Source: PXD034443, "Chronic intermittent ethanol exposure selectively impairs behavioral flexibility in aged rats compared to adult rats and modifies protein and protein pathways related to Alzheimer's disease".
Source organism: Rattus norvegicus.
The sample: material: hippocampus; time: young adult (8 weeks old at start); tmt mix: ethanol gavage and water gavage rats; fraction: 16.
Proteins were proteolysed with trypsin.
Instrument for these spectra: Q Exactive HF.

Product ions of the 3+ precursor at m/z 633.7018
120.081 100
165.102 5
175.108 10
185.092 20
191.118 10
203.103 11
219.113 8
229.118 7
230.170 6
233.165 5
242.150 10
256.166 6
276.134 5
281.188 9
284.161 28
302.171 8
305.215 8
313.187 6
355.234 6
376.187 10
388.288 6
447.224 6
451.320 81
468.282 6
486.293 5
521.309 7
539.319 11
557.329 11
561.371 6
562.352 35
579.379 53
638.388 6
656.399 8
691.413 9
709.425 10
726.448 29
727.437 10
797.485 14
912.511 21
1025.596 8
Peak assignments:
451.320  y1
579.379  y2
726.448  y3
797.485  y4
912.511  y5
1025.596  y6
203.103  b2
302.171  b3
486.293  b5
557.329  b6
656.399  b7
727.437  b8
561.371  y2-H2O
562.352  y2-NH3
185.092  b2-H2O
284.161  b3-H2O
468.282  b5-H2O
539.319  b6-H2O
638.388  b7-H2O
709.425  b8-H2O
175.108  a2
191.118  AF-CO internal
219.113  AF internal
229.118  LD internal
242.150  AAV internal
256.166  LAA internal
276.134  FQ internal
313.187  AAVA internal
355.234  VLAA internal
376.187  FLD internal
447.224  AFLD internal
120.081  immonium F
305.215  cleaved tag
Shortlist:
1. TTVLAAVAFLDAFQK[+304.2071], high, 99%
Modified residues: a TMTpro tag on K15
Error: -0.1 ppm
Protein: MTSS I-BAR domain containing 2 (Mtss2, D4A3S6)
Residues: 45-59
Protein's organism: Rattus norvegicus
Observed mass: 1898.084 Da